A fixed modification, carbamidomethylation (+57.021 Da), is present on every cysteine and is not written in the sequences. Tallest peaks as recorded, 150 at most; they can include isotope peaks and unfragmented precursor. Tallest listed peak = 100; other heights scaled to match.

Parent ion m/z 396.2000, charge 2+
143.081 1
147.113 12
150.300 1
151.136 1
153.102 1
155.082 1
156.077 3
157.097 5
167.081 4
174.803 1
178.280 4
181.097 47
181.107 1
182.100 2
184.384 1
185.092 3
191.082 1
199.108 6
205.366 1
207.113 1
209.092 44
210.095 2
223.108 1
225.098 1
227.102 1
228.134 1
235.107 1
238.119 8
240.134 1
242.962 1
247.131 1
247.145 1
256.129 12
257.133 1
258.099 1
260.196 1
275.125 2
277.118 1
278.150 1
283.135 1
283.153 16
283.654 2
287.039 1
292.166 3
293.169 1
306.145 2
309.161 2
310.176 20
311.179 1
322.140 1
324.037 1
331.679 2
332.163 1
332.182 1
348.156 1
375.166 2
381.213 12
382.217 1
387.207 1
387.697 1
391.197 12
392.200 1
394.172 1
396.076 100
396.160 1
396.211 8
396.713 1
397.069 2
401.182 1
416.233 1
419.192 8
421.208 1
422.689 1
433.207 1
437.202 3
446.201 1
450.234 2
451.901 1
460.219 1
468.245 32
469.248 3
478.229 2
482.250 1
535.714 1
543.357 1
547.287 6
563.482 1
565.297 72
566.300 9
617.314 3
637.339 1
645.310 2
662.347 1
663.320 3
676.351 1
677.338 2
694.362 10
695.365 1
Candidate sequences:
1. EPPSAYK: 99%
Modified residues: none
Monoisotopic mass: 790.3861 Da
Cleavages seen: 6 of 6
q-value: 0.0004
Observed mass: 790.385 Da
Labelled peaks:
y1 147.113
y2 310.176
y3 381.213
y4 468.245
y5 565.297
y5 2+ 283.153
y6 662.347
y6 2+ 331.679
b2 227.102
y2-H2O 292.166
y4-H2O 450.234
y5-H2O 547.287
b2-H2O 209.092
b3-H2O 306.145
a2 199.108
PS-CO internal 157.097
PS-H2O internal 167.081
PS internal 185.092
AY-CO internal 207.113
AY internal 235.107
PSA-H2O internal 238.119
PSA internal 256.129
SAY internal 322.140
PSAY internal 419.192
b2-H2O M+1 210.095
PSA internal M+1 257.133
y5 2+ M+1 283.654
y2-H2O M+1 293.169
y2 M+1 311.179
y6 2+ M+1 332.182
y3 M+1 382.217
y4 M+1 469.248
y5 M+1 566.300

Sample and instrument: Organisms in this study: Homo sapiens and Mus musculus. Sample details: genotype: JMJD5 catalytically dead mutant. The proteins were cleaved with trypsin. Peptides were fragmented with HCD and the spectra were recorded on Orbitrap Fusion Lumos.